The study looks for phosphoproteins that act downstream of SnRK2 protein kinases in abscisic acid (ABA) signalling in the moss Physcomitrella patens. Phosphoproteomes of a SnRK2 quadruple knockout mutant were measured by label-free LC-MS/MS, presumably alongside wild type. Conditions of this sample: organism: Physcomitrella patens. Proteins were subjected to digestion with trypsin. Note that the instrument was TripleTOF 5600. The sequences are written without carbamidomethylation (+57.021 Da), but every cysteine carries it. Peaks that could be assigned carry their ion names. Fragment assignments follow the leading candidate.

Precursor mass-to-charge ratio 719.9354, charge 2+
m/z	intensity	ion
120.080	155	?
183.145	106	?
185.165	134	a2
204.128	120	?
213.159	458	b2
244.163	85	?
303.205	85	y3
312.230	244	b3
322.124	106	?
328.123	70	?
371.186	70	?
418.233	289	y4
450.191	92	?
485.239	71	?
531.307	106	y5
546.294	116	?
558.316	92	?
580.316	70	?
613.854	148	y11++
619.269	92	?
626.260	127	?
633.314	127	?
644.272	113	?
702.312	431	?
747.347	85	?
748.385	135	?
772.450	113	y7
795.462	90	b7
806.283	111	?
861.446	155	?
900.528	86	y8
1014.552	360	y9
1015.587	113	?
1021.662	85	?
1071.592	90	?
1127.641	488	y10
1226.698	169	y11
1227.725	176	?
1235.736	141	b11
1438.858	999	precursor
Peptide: LVVLNQQLIDVGK [99%]
Matched intensity: 57%
Measured neutral mass: 1437.856 Da